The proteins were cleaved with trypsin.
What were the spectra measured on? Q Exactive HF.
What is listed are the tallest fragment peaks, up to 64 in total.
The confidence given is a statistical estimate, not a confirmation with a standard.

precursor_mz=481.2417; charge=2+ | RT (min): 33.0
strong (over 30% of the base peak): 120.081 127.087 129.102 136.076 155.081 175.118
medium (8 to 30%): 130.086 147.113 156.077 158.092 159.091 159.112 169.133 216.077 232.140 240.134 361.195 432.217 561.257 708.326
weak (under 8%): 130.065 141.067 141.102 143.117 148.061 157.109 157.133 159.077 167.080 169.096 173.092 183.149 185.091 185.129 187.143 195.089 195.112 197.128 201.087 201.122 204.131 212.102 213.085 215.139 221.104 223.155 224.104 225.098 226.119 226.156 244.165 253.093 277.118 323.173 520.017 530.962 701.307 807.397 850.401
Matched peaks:
m/z 175.12: y1
m/z 232.14: y2
m/z 432.22: y4
m/z 561.26: y5
m/z 708.33: y6
m/z 807.40: y7
m/z 155.08: b2
m/z 157.11: y1-H2O
m/z 158.09: y1-NH3
m/z 127.09: a2
m/z 226.16: a3
m/z 120.08: immonium F
Candidates:
#1 GPVFEAEGR: 0.99
Mods: none
Precursor mass error: +2.4 ppm
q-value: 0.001
Measured neutral mass: 960.469 Da
Residues the ladder does not order: G1-P2, A6-E7